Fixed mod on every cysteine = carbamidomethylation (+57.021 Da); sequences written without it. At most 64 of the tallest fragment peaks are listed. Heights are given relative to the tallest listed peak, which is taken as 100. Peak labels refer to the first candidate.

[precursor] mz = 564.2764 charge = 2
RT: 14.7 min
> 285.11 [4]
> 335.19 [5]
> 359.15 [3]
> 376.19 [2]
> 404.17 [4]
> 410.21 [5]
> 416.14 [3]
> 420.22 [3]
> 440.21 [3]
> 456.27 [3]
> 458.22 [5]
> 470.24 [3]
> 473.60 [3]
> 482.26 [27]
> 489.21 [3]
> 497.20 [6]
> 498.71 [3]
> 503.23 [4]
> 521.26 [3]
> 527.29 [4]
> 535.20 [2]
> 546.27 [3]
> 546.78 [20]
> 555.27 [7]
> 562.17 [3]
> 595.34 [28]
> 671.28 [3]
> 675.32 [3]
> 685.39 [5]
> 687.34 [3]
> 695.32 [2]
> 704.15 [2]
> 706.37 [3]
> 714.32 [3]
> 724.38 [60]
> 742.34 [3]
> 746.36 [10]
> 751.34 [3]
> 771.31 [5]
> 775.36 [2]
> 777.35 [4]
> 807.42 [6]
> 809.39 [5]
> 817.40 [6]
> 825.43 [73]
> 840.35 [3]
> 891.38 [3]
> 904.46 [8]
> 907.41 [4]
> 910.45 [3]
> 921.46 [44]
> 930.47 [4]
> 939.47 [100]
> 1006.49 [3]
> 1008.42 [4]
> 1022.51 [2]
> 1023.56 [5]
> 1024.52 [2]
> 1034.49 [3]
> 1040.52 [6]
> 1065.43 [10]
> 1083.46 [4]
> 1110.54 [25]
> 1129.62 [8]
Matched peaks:
* 335.19 = y_3
* 482.26 = y_4
* 595.34 = y_5
* 724.38 = y_6
* 825.43 = y_7
* 939.47 = y_8
* 470.24 = y_8²⁺
* 1040.52 = y_9
* 706.37 = y_6-H2O
* 807.42 = y_7-H2O
* 921.46 = y_8-H2O
* 1022.51 = y_9-H2O
* 285.11 = b_3-H2O
* 775.36 = b_7-H2O
* 555.27 = precursor-H2O²⁺
* 458.22 = int NTEI
Match: STNTEIFTSK [99%]
Elemental formula: C48H78N12O19; Error: -11.0 ppm; Intensity explained: 62%; Backbone bonds with an ion: 7 of 9; Organism: Periconia digitata; Specificity: one end was not made by the enzyme; Order not fixed by the main ion series: T8-K10

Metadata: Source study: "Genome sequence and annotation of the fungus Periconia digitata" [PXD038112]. Sample species: Periconia digitata. Sample details: strain: Y3 (CNCM I-4278); material: mycelium. Protease: trypsin. The instrument in this experiment was timsTOF Pro.